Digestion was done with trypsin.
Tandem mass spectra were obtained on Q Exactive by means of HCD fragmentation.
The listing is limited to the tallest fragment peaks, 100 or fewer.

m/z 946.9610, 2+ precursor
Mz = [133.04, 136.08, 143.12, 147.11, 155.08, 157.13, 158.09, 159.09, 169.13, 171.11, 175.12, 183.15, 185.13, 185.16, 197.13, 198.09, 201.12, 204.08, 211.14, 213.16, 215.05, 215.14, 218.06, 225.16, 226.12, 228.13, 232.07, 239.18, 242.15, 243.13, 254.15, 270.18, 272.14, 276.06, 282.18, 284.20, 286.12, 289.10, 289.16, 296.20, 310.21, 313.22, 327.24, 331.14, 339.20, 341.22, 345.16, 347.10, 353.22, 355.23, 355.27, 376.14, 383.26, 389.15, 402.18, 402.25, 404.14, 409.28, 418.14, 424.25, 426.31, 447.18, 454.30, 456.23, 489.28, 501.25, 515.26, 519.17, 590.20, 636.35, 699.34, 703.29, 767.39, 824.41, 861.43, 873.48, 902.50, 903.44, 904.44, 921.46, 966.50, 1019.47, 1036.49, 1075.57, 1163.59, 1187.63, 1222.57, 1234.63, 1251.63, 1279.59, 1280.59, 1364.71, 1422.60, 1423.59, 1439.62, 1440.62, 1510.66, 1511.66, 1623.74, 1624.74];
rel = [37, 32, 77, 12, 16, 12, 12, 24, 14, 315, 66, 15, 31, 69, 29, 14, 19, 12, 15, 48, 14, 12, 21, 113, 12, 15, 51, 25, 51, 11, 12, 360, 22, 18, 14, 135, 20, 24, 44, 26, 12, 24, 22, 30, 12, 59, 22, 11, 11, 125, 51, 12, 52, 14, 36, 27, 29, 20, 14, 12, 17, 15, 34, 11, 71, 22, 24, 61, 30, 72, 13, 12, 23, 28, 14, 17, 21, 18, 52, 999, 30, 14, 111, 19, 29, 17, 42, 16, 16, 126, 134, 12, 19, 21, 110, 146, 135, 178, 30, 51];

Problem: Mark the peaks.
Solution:
* 175.12 = y1 +R
* 289.16 = y2 +N
* 402.25 = y3 +L
* 489.28 = y4 +S
* 636.35 = y5 +F
* 767.39 = y6 +M
* 824.41 = y7 +G
* 921.46 = y8 +P
* 1036.49 = y9 +D
* 1222.57 = y10 +W
* 1279.59 = y11 +G
* 1439.62 = y12 +C[Carbamidomethyl]
* 1510.66 = y13 +A
* 1623.74 = y14 +I
* 171.11 = b2 +VA
* 270.18 = b3 +V
* 383.26 = b4 +I
* 454.30 = b5 +A
* 158.09 = y1-NH3
* 272.14 = y2-NH3
* 903.44 = y8-H2O
* 904.44 = y8-NH3
* 1019.47 = y9-NH3
* 1422.60 = y12-NH3
* 143.12 = a2
* 355.27 = a4
* 426.31 = a5
* 155.08 = PG internal
* 157.13 = IA-CO internal
* 185.13 = IA internal
* 185.16 = VI-CO internal
* 201.12 = SL internal
* 204.08 = AC[Carbamidomethyl]-CO internal
* 213.16 = VI internal
* 218.06 = C[Carbamidomethyl]G internal
* 228.13 = LN internal
* 232.07 = AC[Carbamidomethyl] internal
* 284.20 = AVI internal
* 286.12 = PGM internal
* 289.10 = AC[Carbamidomethyl]G internal
* 345.16 = IAC[Carbamidomethyl] internal
* 355.23 = AVIA internal
* 402.18 = IAC[Carbamidomethyl]G internal
* 404.14 = C[Carbamidomethyl]GW internal
* 519.17 = C[Carbamidomethyl]GWD internal
* 133.04 = C(cam) immonium
* 159.09 = W immonium
* 1280.59 = y11 isotope
* 1423.59 = y12-NH3 isotope
* 1440.62 = y12 isotope
* 1511.66 = y13 isotope
* 1624.74 = y14 isotope

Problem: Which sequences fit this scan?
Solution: VAVIAC[Carbamidomethyl]GWDPGMFSLNR
Certainty: 0.99
Not ruled out: nothing close

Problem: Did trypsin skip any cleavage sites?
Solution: It has none.